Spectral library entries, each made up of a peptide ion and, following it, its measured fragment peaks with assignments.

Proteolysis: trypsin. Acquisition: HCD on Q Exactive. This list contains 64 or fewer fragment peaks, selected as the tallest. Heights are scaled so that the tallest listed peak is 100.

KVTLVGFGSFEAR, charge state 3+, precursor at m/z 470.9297
- 99.056, 2
- 103.055, 3
- 110.072, 2
- 117.066, 3 internal GS-CO
- 120.081, 100 imm F
- 129.102, 9
- 132.065, 3
- 136.076, 3
- 141.102, 3
- 143.118, 3
- 144.102, 3
- 145.061, 3 internal GS
- 157.133, 2
- 158.093, 2 y1-NH3
- 171.113, 2
- 173.128, 3 internal VT-CO
- 175.119, 10 y1
- 177.102, 11 internal GF-CO
- 183.149, 5
- 197.164, 3
- 200.176, 2 a2
- 201.123, 3 internal VT
- 203.103, 6
- 205.097, 7 internal GF
- 207.113, 7 internal SF-CO
- 211.144, 3 b2-NH3
- 231.097, 4
- 235.108, 2 internal SF
- 246.156, 23 y2
- 249.123, 2 internal FE-CO
- 261.637, 7 y4 2+
- 274.118, 2
- 277.118, 2 internal FE
- 282.181, 3
- 302.171, 2
- 324.658, 6 y6-H2O 2+
- 357.185, 2 y3-H2O
- 371.230, 4 internal TLVG
- 375.198, 22 y3
- 398.194, 3 y7-H2O 2+
- 400.293, 3
- 428.286, 16
- 469.256, 2
- 485.308, 3
- 513.375, 4 a5
- 522.267, 24 y4
- 541.369, 4 b5
- 570.397, 7 a6
- 580.378, 4 b6-H2O
- 597.315, 6
- 598.393, 27 b6
- 609.298, 18 y5
- 648.309, 11 y6-H2O
- 666.320, 45 y6
- 710.400, 5
- 717.464, 2 a7
- 745.460, 2 b7
- 781.434, 2
- 795.375, 2 y7-H2O
- 802.480, 2 b8
- 813.388, 4 y7
- 852.399, 4 y8-H2O
- 870.410, 8 y8
- 871.390, 3
Reliability: 0.99

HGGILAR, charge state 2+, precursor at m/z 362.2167
- 56.050, 2
- 60.045, 28
- 63.460, 3
- 63.464, 10
- 70.066, 15
- 72.082, 15
- 74.061, 4
- 84.045, 6
- 84.081, 6
- 86.097, 20 imm L/I
- 96.773, 3
- 96.779, 2
- 101.072, 2
- 102.056, 10
- 105.066, 28
- 106.033, 2
- 110.072, 100 imm H
- 112.087, 5 imm R-NH3
- 115.087, 3
- 116.071, 2
- 120.081, 12
- 129.103, 8
- 130.087, 4
- 136.076, 4
- 138.066, 3
- 141.103, 4
- 147.113, 4
- 158.092, 8 y1-NH3
- 164.034, 3
- 167.093, 5 a2
- 169.097, 2
- 175.119, 24 y1
- 181.061, 9
- 194.081, 3
- 195.088, 15 b2
- 199.071, 3
- 215.114, 3
- 216.098, 14
- 228.134, 4 internal GGI
- 229.130, 4 y2-NH3
- 232.140, 9
- 233.108, 2
- 249.123, 2
- 252.109, 2 b3
- 269.676, 5
- 309.654, 4
- 330.143, 8
- 342.214, 2 y3-NH3
- 344.194, 4
- 344.656, 2
- 353.211, 4 p-H2O 2+
- 365.195, 3 b4
- 379.209, 16
- 385.254, 2
- 401.290, 3
- 447.233, 3
- 472.323, 2 y4
- 478.271, 3
- 489.220, 2
- 490.243, 4
- 508.251, 29
- 529.346, 12 y5
- 586.366, 39 y6
- 619.284, 9
Reliability: 0.99